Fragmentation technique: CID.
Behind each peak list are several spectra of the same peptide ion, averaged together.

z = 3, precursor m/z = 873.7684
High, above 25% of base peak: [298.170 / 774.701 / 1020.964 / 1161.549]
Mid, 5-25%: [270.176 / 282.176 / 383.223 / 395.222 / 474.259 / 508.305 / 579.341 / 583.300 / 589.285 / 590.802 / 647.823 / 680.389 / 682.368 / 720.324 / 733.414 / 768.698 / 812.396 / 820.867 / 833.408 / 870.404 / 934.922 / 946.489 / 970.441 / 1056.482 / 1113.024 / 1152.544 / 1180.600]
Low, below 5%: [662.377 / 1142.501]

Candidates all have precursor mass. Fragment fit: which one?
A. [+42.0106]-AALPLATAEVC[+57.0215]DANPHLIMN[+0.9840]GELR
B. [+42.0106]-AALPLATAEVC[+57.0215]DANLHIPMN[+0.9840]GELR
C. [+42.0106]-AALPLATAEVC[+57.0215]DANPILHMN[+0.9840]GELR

Answer: A ([+42.0106]-AALPLATAEVC[+57.0215]DANPHLIMN[+0.9840]GELR).

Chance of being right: 0.99
Matched peaks:
y_21²⁺ 1161.549
y_21³⁺ 774.701
y_18²⁺ 1020.964
b_3 298.170
y_19²⁺ 1056.482
y_17²⁺ 970.441
y_16²⁺ 934.922
b_6 579.341
b_5 508.305
a_3 270.176
y_5 589.285
y_4 474.259
b_4 395.222
y_6 720.324
y_15²⁺ 870.404
y_14²⁺ 820.867
y_10²⁺ 590.802
y_7 833.408
b_8-H2O 733.414
y_22³⁺ 812.396
internal ALP 282.176
internal PLATAE 583.300
y_21-H2O²⁺ 1152.544
b_7 680.389
internal PLAT 383.223
y_20²⁺ 1113.024
y_10 1180.600
y_8 946.489
y_11²⁺ 647.823
b_7-H2O 662.377